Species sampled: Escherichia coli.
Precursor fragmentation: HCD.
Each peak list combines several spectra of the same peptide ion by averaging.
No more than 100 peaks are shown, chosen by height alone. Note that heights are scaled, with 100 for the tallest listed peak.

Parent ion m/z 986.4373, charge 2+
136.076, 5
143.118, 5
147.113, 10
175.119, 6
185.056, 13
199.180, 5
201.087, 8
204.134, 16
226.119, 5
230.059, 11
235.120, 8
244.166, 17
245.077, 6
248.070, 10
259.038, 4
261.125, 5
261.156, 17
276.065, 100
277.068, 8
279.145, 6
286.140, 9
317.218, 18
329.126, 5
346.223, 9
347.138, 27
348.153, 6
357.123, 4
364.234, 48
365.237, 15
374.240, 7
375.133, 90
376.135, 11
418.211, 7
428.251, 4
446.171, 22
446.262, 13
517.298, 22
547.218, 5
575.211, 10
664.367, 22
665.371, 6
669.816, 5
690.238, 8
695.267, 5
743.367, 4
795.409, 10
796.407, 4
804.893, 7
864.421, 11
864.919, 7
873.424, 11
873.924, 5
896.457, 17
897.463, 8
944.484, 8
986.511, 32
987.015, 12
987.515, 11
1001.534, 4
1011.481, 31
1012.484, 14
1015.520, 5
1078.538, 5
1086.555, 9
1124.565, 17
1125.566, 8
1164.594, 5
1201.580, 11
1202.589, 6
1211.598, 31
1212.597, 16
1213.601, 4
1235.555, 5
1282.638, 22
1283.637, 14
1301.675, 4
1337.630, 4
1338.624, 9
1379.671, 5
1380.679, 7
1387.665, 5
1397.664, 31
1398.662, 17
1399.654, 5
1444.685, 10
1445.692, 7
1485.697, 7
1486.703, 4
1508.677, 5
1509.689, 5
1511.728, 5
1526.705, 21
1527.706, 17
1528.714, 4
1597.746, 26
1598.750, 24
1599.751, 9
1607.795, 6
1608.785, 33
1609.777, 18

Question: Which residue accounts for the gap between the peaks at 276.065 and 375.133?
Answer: The gap comes to 99.068. The residue that fits is valine (V), residue mass 99.068.

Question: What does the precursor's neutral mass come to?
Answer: Computed: 1970.860 Da. Method: (m/z − 1.00728) × 2.

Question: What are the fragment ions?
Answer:
y1 +K: 147.113
y2 +G: 204.134
y3 +L: 317.218
y4 +E: 446.262
y5 +A: 517.298
y6 +F: 664.367
y7 +M: 795.409
y8 +T: 896.457
y9 +D: 1011.481
y10 +I: 1124.565
y11 +S: 1211.598
y12 +A: 1282.638
y13 +D: 1397.664
y14 +E: 1526.705
y15 +A: 1597.746
b2 +C[+57.0215]D: 276.065
b3 +V: 375.133
b4 +A: 446.171
b5 +E: 575.211
b6 +D: 690.238
y4-H2O: 428.251
b3-H2O: 357.123
a2: 248.070
a3: 347.138
a5: 547.218
int(AE): 201.087
int(ED): 245.077
int(DVA): 286.140
int(FAE): 348.153
b2 iso1: 277.068
b3 iso1: 376.135
y6 iso1: 665.371
y7 iso1: 796.407
y8 iso1: 897.463
y9 iso1: 1012.484
y10 iso1: 1125.566
y11 iso1: 1212.597
y11 iso2: 1213.601
y12 iso1: 1283.637
y13 iso1: 1398.662
y13 iso2: 1399.654
y14 iso1: 1527.706
y14 iso2: 1528.714
y15 iso1: 1598.750
y15 iso2: 1599.751

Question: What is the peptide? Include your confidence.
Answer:
  C[+57.0215]DVAEDASIDTMFAELGK - 99%

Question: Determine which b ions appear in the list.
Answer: b2, b3, b4, b5 and b6.

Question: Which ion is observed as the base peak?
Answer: m/z 276.065 is assigned as b2, that is, the first 2 residues (CD), charge 1+.